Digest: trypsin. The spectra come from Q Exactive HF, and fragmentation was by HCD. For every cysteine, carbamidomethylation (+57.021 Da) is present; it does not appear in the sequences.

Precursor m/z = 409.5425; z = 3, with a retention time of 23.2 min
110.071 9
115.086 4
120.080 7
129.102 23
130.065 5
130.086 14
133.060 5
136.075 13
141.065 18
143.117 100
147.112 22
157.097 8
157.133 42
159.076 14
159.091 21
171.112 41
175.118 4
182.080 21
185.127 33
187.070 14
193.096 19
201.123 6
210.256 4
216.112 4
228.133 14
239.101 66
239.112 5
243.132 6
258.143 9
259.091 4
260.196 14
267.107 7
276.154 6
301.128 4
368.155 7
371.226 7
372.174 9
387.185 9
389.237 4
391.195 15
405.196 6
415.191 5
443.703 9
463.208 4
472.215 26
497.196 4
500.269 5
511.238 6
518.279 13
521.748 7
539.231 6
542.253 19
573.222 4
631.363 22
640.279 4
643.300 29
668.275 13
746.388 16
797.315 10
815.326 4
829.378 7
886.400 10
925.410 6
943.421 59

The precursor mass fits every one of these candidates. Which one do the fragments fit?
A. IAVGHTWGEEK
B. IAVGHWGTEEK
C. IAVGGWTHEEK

Choose C, IAVGGWTHEEK.

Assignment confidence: 99%
Fragment assignments:
m/z 110.07: imm H
m/z 129.10: y1-H2O+
m/z 130.09: y1-NH3+
m/z 147.11: y1+
m/z 157.13: a2+
m/z 159.09: imm W
m/z 185.13: b2+
m/z 228.13: int(AVG)
m/z 258.14: y2-H2O+
m/z 276.15: y2+
m/z 301.13: int(GGW)
m/z 368.16: int(THE)
m/z 387.19: y3-H2O+
m/z 405.20: y3+
m/z 415.19: y6++
m/z 443.70: y7++
m/z 463.21: y8-H2O++
m/z 472.22: y8++
m/z 497.20: int(THEE)
m/z 521.75: y9++
m/z 542.25: y4+
m/z 643.30: y5+
m/z 829.38: y6+
m/z 886.40: y7+
m/z 925.41: y8-H2O+
m/z 943.42: y8+